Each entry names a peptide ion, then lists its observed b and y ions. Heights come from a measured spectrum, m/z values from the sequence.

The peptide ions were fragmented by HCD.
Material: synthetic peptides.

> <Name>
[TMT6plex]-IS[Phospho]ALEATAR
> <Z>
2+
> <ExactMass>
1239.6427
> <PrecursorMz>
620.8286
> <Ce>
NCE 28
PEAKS
175.119 74 "y1"
246.156 14 "y2"
343.254 52 "b1"
347.204 12 "y3"
418.241 100 "y4"
510.253 33 "b2"
547.283 28 "y5"
660.367 25 "y6"
694.374 24 "b4"
731.405 92 "y7"
823.416 29 "b5"
894.453 12 "b6"
898.403 11 "y8"
995.501 4 "b7"

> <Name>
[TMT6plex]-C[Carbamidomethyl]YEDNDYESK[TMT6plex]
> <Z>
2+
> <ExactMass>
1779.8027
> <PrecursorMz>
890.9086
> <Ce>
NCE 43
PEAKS
376.276 39 "y1"
390.201 100 "b1"
463.308 54 "y2"
553.264 24 "b2"
592.350 20 "y3"
682.307 22 "b3"
755.414 32 "y4"
797.334 46 "b4"
870.441 6 "y5"
911.377 11 "b5"
984.484 9 "y6"
1026.404 44 "b6"
1099.510 3 "y7"
1189.467 6 "b7"
1318.510 2 "b8"
1391.616 2 "y9"

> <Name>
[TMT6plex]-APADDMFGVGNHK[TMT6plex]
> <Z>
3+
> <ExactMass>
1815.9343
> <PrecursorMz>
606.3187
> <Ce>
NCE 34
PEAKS
257.171 61 "y2^2"
301.207 46 "b1"
314.192 21 "y3^2"
342.703 58 "y4^2"
376.276 82 "y1"
392.237 29 "y5^2"
398.260 1 "b2"
420.748 37 "y6^2"
469.297 8 "b3"
494.282 21 "y7^2"
513.335 49 "y2"
559.803 16 "y8^2"
584.324 27 "b4"
617.316 7 "y9^2"
627.378 25 "y3"
674.829 2 "y10^2"
684.399 77 "y4"
699.351 100 "b5"
710.348 1 "y11^2"
721.340 4 "b12^2"
758.874 19 "y12^2"
783.467 9 "y5"
830.392 74 "b6"
840.489 26 "y6"
977.460 11 "b7"
987.557 6 "y7"
1034.481 35 "b8"
1133.550 6 "b9"
1190.571 3 "b10"
1304.614 3 "b11"

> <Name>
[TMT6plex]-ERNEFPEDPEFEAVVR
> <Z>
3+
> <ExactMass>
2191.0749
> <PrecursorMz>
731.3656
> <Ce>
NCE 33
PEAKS
175.119 11 "y1"
258.161 3 "b2^2"
315.182 1 "b3^2"
379.703 18 "b4^2"
444.293 6 "y4"
453.238 10 "b5^2"
473.753 4 "y8^2"
501.764 5 "b6^2"
566.285 12 "b7^2"
573.336 5 "y5"
623.799 100 "b8^2"
644.314 3 "y11^2"
672.325 2 "b9^2"
720.404 11 "y6"
736.846 10 "b10^2"
758.399 6 "b4"
810.381 2 "b11^2"
849.446 3 "y7"
874.902 7 "b12^2"
905.468 5 "b5"
910.420 9 "b13^2"
946.499 69 "y8"
959.955 1 "b14^2"
1009.489 1 "b15^2"
1061.526 6 "y9"
1190.569 3 "y10"
1246.590 7 "b8"
1287.622 6 "y11"

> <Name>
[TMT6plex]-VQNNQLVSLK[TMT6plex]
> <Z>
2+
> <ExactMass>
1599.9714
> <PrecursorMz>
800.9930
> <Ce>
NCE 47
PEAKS
329.239 100 "b1"
376.276 62 "y1"
457.297 54 "b2"
489.360 19 "y2"
571.340 26 "b3"
576.392 35 "y3"
675.460 14 "y4"
685.383 37 "b4"
788.544 4 "y5"
813.442 35 "b5"
926.526 13 "b6"
1025.594 4 "b7"

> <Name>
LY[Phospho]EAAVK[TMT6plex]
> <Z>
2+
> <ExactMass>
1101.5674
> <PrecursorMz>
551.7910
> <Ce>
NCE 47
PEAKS
357.121 61 "b2"
376.276 100 "y1"
475.344 49 "y2"
486.164 19 "b3"
546.381 38 "y3"
557.201 5 "b4"
617.418 24 "y4"
746.461 12 "y5"

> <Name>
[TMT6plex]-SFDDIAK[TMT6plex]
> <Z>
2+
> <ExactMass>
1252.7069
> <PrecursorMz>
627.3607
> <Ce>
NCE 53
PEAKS
317.202 57 "b1"
376.276 30 "y1"
447.313 29 "y2"
464.271 15 "b2"
560.397 10 "y3"
579.298 53 "b3"
675.424 7 "y4"
694.325 100 "b4"
807.409 6 "b5"

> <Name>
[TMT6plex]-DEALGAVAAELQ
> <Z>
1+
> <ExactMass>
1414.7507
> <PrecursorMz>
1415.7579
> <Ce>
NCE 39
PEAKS
147.076 6 "y1"
260.160 4 "y2"
345.197 48 "b1"
474.240 84 "b2"
545.277 89 "b3"
658.361 48 "b4"
715.382 100 "b5"
786.419 91 "b6"
885.488 33 "b7"
956.525 21 "b8"
1027.562 7 "b9"
1156.605 4 "b10"

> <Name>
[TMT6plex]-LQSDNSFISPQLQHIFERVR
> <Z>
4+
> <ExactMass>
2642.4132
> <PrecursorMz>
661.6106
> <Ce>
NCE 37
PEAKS
175.119 21 "y1"
274.187 4 "y2"
343.254 21 "b1"
430.288 7 "y3"
471.313 29 "b2"
474.937 19 "y11^3"
478.775 6 "y7^2"
503.948 3 "y12^3"
542.804 6 "y8^2"
558.345 13 "b3"
599.346 17 "y9^2"
663.375 15 "y10^2"
673.372 42 "b4"
706.399 4 "y5"
711.902 80 "y11^2"
755.418 100 "y12^2"
787.415 25 "b5"
811.960 66 "y13^2"
819.484 4 "y6"
874.447 34 "b6"
885.494 20 "y14^2"
929.010 7 "y15^2"
956.542 4 "y7"
986.032 2 "y16^2"
1021.515 16 "b7"
1134.599 3 "b8"

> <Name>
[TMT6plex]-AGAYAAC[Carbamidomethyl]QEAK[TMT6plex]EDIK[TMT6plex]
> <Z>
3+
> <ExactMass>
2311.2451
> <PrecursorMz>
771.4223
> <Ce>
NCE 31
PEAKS
301.207 15 "b1"
358.229 7 "b2"
376.276 19 "y1"
429.266 10 "b3"
489.360 62 "y2"
545.847 10 "y5^2"
581.366 33 "y6^2"
592.329 12 "b4"
604.387 9 "y3"
645.887 6 "y7^2"
663.366 12 "b5"
709.916 3 "y8^2"
733.429 15 "y4"
734.403 12 "b6"
789.932 11 "y9^2"
790.419 21 "b11^2"
825.450 12 "y10^2"
854.940 12 "b12^2"
860.969 12 "y11^2"
894.434 3 "b7"
912.454 100 "b13^2"
942.500 14 "y12^2"
968.996 15 "b14^2"
978.019 8 "y13^2"
1006.530 27 "y14^2"
1022.493 3 "b8"
1151.535 14 "b9"
1161.724 3 "y6"

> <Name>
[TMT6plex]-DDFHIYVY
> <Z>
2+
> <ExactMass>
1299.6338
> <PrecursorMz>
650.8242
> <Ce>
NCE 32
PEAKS
182.081 1 "y1"
281.150 3 "y2"
372.679 100 "b4^2"
429.221 45 "b5^2"
460.224 8 "b2"
510.753 21 "b6^2"
560.287 3 "b7^2"
607.292 23 "b3"
744.351 27 "b4"
857.435 5 "b5"